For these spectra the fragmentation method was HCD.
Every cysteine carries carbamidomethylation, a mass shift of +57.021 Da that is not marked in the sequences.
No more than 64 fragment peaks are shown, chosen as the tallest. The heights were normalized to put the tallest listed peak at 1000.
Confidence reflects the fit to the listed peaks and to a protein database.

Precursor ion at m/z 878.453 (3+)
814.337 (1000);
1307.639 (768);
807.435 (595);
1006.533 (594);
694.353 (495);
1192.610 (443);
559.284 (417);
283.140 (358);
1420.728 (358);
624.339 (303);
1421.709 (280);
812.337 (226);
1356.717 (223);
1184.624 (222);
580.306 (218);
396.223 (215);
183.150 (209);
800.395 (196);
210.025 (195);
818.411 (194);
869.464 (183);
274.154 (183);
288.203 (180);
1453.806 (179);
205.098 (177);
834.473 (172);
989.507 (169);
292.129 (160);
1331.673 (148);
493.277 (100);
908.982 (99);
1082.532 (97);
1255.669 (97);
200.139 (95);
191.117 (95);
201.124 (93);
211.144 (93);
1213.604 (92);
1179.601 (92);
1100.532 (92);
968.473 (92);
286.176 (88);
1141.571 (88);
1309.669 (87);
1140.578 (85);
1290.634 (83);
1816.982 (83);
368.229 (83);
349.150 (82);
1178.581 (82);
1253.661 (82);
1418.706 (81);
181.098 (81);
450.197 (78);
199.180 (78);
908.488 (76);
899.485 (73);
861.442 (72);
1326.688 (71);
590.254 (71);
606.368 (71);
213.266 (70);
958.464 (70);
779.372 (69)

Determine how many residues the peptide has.
The peptide is 23 residues long.

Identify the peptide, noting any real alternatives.
SAYQGTPLPANILDWQALNYEIR
Estimated probability: 0.99
Competing matches: nothing close

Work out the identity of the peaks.
y2 288.203; y4 580.306; y5 694.353; y6 807.435; y8 1006.533; y9 1192.610; y10 1307.639; y11 1420.728; y15++ 908.488; b4 450.197; b8 818.411; b11 1100.532; b12 1213.604; b13 1326.688; y7-NH3 861.442; y8-NH3 989.507; y10-NH3 1290.634; y15-H2O++ 899.485; b6-H2O 590.254; b8-H2O 800.395; b10-H2O 968.473; b11-H2O 1082.532; b13-NH3 1309.669; internal PL-CO 183.150; internal PL 211.144; internal PAN 283.140; internal YQ 292.129; internal YQG 349.150; internal LPAN 396.223; internal PLPAN 493.277; internal PANILD 624.339; y15++ iso1 908.982

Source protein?
Serum amyloid P-component (APCS, P02743), residues 190 to 212.

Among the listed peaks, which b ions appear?
b4, b8, b11, b12 and b13.

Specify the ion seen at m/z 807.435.
m/z 807.435, ion y6, the last 6 residues (LNYEIR), charge 1+.

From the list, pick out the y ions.
y2, y4, y5, y6, y8, y9, y10, y11 and y15.